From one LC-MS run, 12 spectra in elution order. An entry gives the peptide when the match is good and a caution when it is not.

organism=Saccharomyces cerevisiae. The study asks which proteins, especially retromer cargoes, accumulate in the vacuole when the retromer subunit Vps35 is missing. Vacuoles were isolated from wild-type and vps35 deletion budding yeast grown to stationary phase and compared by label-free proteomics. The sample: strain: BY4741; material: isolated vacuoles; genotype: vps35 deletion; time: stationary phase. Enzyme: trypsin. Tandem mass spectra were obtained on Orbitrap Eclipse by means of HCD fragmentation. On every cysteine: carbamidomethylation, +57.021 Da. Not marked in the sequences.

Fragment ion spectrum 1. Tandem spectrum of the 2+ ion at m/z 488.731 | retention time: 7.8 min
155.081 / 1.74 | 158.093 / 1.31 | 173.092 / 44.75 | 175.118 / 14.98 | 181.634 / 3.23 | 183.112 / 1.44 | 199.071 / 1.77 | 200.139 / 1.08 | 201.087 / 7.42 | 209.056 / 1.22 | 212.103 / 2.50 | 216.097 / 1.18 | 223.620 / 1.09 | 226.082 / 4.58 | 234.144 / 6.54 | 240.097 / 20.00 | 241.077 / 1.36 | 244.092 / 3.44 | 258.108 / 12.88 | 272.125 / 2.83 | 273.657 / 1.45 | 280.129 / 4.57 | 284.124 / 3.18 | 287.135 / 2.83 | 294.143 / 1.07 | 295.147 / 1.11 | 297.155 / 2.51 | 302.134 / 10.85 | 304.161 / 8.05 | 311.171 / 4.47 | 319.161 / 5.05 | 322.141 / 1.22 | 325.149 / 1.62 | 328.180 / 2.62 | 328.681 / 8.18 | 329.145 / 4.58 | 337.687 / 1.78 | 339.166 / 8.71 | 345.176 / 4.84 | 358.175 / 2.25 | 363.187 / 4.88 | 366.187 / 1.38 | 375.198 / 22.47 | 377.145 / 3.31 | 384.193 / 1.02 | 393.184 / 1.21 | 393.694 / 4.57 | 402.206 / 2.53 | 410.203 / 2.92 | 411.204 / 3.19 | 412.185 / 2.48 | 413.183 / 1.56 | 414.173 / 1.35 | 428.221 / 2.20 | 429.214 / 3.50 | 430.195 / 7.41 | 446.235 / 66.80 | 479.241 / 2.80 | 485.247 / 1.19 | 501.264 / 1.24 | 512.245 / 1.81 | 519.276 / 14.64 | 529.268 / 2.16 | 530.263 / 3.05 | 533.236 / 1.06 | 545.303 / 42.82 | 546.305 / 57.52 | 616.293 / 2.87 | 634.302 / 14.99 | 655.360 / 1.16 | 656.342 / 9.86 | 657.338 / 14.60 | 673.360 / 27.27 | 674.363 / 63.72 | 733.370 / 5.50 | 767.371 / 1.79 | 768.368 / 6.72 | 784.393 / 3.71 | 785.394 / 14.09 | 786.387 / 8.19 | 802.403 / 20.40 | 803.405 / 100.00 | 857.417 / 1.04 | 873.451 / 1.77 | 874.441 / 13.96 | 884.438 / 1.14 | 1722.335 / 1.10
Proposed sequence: ENVDGVESK (prob. 90%)
Chemical formula: C39H65N11O18; Theoretical neutral mass: 975.4509 Da; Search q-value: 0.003; Protein: ISWI chromatin-remodeling complex ATPase ISW1 (ISW1, P38144)
Peaks accounted for: 234.14 is y2, 363.19 is y3, 519.28 is y5, 634.30 is y6, 733.37 is y7, 244.09 is b2, 345.18 is y3-H2O, 501.26 is y5-H2O, 616.29 is y6-H2O, 226.08 is b2-H2O, 325.15 is b3-H2O, 216.10 is a2

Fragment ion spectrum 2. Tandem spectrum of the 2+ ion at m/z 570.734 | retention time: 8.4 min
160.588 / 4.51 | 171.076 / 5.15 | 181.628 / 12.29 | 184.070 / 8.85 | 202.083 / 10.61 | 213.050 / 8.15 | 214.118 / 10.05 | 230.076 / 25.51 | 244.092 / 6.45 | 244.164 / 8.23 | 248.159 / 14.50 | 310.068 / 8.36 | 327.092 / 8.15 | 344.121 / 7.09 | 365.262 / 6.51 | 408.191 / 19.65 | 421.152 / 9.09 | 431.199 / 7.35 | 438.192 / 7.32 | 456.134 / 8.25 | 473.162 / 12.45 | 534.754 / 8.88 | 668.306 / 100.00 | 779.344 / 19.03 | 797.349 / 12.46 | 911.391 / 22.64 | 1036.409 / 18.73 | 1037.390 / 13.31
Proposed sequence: NDNEPYCTK (prob. 99%)
Chemical formula: C46H69N13O19S; Theoretical neutral mass: 1139.4553 Da; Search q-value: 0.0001; Protein: NADP-dependent alcohol dehydrogenase 6 (ADH6, Q04894)
Peaks accounted for: 248.16 is y2, 408.19 is y3, 668.31 is y5, 797.35 is y6, 911.39 is y7, 230.08 is b2, 344.12 is b3, 473.16 is b4, 779.34 is y6-H2O, 213.05 is b2-NH3, 327.09 is b3-NH3, 456.13 is b4-NH3, 202.08 is a2, 244.09 is int(NE), 421.15 is int(PYC)

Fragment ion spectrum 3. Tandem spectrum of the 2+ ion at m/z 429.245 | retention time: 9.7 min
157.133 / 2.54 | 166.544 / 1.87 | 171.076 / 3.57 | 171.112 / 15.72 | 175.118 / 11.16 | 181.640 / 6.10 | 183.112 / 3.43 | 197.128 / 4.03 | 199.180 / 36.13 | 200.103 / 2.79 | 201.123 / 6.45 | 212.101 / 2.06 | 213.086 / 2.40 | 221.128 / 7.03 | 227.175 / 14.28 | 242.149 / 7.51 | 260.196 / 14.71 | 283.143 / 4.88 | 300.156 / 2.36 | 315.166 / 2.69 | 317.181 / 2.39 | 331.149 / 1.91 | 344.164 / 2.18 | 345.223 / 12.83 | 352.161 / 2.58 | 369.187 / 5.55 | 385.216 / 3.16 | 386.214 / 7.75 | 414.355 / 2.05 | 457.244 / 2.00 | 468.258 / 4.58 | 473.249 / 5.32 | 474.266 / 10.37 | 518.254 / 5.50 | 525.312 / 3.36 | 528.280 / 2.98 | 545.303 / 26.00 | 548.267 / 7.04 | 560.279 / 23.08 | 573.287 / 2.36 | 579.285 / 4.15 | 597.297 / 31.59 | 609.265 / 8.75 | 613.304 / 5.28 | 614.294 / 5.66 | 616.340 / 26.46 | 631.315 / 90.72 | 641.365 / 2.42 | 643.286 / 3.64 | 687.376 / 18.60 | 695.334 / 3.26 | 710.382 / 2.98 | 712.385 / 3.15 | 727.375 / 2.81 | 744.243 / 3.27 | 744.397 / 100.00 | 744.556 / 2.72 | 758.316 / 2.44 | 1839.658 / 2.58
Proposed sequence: ILASSPNR (prob. 99%)
Chemical formula: C36H64N12O12; Theoretical neutral mass: 856.4767 Da; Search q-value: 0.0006; Protein: Prohibitin-2 (PHB2, P50085)
Peaks accounted for: 175.12 is y1, 386.21 is y3, 473.25 is y4, 560.28 is y5, 631.32 is y6, 744.40 is y7, 227.18 is b2, 369.19 is y3-NH3, 613.30 is y6-H2O, 614.29 is y6-NH3, 727.38 is y7-NH3, 199.18 is a2, 212.10 is int(PN)

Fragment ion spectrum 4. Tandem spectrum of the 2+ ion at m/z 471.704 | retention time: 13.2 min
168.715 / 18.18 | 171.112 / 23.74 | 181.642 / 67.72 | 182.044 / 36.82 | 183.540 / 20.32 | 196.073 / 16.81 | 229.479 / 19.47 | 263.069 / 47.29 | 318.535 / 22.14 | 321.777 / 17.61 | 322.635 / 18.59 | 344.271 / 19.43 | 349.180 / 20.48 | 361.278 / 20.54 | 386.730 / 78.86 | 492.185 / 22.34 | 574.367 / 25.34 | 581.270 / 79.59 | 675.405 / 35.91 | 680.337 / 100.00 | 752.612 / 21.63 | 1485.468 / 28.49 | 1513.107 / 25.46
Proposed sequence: DM[Oxidation]VTMSSR (prob. 90%)
Chemical formula: C35H63N11O15S2; Theoretical neutral mass: 941.3947 Da; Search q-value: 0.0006; Protein: Aspartate aminotransferase, cytoplasmic (AAT2, P23542)
Peaks accounted for: 349.18 is y3, 581.27 is y5, 680.34 is y6, 263.07 is b2

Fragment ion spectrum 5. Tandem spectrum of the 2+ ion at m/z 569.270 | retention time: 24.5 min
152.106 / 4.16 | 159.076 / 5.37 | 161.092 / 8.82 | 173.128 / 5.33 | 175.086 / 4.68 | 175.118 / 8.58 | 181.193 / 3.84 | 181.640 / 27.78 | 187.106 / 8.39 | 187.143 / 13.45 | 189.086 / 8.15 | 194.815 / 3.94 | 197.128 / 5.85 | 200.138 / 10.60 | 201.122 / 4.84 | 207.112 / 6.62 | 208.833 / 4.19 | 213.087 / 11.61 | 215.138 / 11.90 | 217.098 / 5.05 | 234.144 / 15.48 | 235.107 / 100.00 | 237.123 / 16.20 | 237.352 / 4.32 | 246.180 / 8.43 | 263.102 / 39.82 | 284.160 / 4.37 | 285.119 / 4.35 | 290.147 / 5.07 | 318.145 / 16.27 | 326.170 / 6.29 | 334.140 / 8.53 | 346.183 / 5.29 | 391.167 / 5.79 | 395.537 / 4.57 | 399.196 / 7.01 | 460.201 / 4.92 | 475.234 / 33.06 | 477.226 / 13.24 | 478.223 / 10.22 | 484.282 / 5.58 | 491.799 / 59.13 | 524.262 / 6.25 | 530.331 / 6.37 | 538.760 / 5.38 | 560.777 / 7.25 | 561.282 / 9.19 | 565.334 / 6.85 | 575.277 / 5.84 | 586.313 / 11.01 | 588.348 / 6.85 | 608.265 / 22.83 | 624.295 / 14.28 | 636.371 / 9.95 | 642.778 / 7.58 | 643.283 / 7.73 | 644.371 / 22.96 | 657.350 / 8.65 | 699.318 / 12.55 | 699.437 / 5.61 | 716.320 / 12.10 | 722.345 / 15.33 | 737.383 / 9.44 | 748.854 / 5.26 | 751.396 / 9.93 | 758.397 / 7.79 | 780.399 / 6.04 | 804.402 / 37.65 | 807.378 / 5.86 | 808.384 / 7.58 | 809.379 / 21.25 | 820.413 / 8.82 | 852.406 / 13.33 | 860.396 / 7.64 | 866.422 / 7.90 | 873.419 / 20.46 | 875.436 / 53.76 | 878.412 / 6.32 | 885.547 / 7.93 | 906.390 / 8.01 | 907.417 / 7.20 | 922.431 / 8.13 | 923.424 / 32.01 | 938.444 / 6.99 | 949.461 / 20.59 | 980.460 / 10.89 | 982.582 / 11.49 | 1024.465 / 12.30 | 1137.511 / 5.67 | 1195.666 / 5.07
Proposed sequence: DFACNGNIVK (prob. 99%)
Chemical formula: C48H76N14O16S; Theoretical neutral mass: 1136.5284 Da; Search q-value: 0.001; Protein: Eukaryotic translation initiation factor eIF-1 (SUI1, P32911)
Peaks accounted for: 246.18 is y2, 530.33 is y5, 644.37 is y6, 804.40 is y7, 875.44 is y8, 263.10 is b2, 334.14 is b3, 235.11 is a2, 399.20 is int(NGNI)

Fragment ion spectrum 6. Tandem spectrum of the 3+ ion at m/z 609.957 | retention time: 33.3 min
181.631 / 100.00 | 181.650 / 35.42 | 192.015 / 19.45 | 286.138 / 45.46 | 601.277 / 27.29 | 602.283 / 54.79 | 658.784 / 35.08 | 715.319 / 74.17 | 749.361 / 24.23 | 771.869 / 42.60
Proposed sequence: GDIIIDGGNSHFPDTNR (prob. 90%)
Chemical formula: C77H118N24O28; Theoretical neutral mass: 1826.8547 Da; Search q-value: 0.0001; Protein: 6-phosphogluconate dehydrogenase, decarboxylating 2 (GND2, P53319)
Peaks accounted for: 602.28 is y5, 749.36 is y6, 601.28 is y11++, 658.78 is y12++, 715.32 is y13++, 771.87 is y14++, 286.14 is b3

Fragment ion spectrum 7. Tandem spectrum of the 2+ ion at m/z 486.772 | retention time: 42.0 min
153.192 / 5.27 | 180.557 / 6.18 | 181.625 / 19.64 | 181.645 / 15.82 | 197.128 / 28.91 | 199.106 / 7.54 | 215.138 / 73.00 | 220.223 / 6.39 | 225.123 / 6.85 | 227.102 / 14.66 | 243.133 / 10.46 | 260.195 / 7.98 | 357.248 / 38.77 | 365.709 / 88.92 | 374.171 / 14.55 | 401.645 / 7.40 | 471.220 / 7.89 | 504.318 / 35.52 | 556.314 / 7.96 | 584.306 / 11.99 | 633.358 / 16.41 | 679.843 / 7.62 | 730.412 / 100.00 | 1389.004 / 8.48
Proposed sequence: ELPEFPIK (prob. 99%)
Chemical formula: C47H73N9O13; Theoretical neutral mass: 971.5328 Da; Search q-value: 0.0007; Protein: Uncharacterized protein RSN1 (RSN1, Q03516)
Peaks accounted for: 260.20 is y2, 357.25 is y3, 504.32 is y4, 633.36 is y5, 730.41 is y6, 365.71 is y6++, 243.13 is b2, 225.12 is b2-H2O, 215.14 is a2, 199.11 is int(PE-CO), 227.10 is int(PE), 374.17 is int(PEF), 471.22 is int(PEFP), 584.31 is int(PEFPI)

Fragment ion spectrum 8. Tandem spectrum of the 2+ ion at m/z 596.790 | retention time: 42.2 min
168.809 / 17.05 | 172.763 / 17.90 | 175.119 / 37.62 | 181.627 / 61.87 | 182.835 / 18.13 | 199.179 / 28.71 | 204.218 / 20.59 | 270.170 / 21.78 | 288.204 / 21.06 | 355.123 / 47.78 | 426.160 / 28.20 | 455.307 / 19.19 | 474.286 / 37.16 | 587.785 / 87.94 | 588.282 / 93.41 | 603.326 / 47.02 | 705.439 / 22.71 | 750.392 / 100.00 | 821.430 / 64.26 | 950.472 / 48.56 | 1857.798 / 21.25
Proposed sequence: QNEAFEWIR (prob. 99%)
Chemical formula: C54H77N15O16; Theoretical neutral mass: 1191.5673 Da; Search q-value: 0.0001; Protein: Transcription initiation factor TFIID subunit 2 (TAF2, P23255)
Peaks accounted for: 175.12 is y1, 288.20 is y2, 474.29 is y3, 603.33 is y4, 750.39 is y5, 821.43 is y6, 950.47 is y7, 355.12 is b3-NH3, 426.16 is b4-NH3, 587.79 is precursor-H2O++, 588.28 is precursor-NH3++

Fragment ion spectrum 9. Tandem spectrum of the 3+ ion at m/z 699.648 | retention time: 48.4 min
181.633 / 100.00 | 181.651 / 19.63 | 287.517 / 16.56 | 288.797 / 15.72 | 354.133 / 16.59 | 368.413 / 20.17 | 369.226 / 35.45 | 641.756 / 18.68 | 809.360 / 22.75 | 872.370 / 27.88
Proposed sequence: GEGHWEILGVM[Oxidation]PCMDPPR (prob. 55%); or something else (prob. 45%)
Peaks accounted for: 369.23 is y3, 872.37 is y7, 809.36 is b7

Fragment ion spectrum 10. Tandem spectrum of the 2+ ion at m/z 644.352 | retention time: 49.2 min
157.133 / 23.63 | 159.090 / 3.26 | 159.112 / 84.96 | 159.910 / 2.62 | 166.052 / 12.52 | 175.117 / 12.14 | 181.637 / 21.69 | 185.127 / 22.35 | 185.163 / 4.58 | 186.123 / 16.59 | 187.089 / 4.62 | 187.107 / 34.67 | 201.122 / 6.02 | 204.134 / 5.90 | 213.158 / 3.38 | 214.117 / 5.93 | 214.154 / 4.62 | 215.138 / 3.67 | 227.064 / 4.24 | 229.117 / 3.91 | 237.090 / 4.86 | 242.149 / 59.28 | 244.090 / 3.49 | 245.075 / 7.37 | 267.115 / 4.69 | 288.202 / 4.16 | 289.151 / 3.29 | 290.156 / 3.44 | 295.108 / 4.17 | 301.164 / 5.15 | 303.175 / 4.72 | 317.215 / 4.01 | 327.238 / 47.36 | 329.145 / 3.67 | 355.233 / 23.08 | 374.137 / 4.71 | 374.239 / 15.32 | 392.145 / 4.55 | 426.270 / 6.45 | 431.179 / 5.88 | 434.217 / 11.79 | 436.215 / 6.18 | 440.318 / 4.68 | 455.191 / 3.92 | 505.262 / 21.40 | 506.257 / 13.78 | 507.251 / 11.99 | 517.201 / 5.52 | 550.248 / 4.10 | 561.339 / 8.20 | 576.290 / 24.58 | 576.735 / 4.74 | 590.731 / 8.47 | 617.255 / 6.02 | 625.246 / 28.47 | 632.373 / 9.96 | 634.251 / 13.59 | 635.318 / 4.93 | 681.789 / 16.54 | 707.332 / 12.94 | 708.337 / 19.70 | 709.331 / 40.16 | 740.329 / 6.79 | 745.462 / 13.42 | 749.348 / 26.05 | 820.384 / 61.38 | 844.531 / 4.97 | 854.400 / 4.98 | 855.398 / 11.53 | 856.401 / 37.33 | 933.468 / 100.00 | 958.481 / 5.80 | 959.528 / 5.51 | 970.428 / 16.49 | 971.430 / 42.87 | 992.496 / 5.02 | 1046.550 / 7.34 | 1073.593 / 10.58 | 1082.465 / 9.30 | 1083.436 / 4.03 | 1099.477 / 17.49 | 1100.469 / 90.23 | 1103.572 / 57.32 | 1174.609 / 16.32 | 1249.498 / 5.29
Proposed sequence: IAGILADEMGLGK (prob. 99%)
Chemical formula: C56H98N14O18S; Theoretical neutral mass: 1286.6904 Da; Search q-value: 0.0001; Protein: ISWI chromatin-remodeling complex ATPase ISW1 (ISW1, P38144)
Peaks accounted for: 204.13 is y2, 317.22 is y3, 374.24 is y4, 749.35 is y7, 820.38 is y8, 933.47 is y9, 1046.55 is y10, 1103.57 is y11, 1174.61 is y12, 185.13 is b2, 242.15 is b3, 355.23 is b4, 186.12 is y2-H2O, 187.11 is y2-NH3, 157.13 is a2, 214.15 is a3, 327.24 is a4

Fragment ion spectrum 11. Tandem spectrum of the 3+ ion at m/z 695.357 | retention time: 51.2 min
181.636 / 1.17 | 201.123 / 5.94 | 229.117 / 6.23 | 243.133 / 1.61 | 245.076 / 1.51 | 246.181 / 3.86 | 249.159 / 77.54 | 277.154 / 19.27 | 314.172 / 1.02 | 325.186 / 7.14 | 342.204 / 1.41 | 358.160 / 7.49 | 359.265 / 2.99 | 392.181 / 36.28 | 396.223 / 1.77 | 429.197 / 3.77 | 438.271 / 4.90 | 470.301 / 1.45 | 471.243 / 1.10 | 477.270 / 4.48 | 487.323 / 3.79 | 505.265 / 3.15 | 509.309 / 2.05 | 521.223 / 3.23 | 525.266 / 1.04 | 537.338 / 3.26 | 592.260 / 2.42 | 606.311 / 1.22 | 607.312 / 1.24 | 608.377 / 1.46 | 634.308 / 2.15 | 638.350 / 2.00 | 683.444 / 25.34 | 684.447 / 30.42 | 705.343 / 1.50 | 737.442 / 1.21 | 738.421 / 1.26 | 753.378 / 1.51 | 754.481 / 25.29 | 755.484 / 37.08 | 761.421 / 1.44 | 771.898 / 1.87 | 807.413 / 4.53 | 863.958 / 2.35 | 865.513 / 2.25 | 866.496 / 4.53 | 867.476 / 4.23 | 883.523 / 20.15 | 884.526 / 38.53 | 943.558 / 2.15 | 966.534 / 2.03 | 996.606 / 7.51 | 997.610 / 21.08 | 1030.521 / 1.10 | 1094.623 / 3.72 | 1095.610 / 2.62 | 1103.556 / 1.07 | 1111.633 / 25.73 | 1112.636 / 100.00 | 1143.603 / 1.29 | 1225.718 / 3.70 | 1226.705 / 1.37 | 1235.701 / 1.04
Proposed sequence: EDIIANNAIEEIDRNLNK (prob. 60%); or something else (prob. 40%)
Peaks accounted for: 771.90 is y13++, 807.41 is y14++, 863.96 is y15++, 245.08 is b2, 358.16 is b3, 471.24 is b4

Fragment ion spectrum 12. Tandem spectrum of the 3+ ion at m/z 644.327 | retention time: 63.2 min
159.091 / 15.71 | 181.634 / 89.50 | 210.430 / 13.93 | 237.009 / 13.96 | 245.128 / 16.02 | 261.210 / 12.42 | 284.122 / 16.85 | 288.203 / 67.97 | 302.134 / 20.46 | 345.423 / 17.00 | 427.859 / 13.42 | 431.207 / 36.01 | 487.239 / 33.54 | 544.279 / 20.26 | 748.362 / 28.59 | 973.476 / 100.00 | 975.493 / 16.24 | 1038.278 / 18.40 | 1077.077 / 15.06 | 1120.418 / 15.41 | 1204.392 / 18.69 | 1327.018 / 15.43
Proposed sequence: VDSIPFWLPQMDVDIR (prob. 90%)
Chemical formula: C89H135N21O25S; Theoretical neutral mass: 1929.9659 Da; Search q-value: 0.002; Protein: Vacuolar transporter chaperone complex subunit 4 (VTC4, P47075)
Peaks accounted for: 288.20 is y2, 748.36 is y6, 973.48 is y8, 487.24 is y8++, 302.13 is b3, 284.12 is b3-H2O, 245.13 is int(PF), 431.21 is int(PFW), 159.09 is W immonium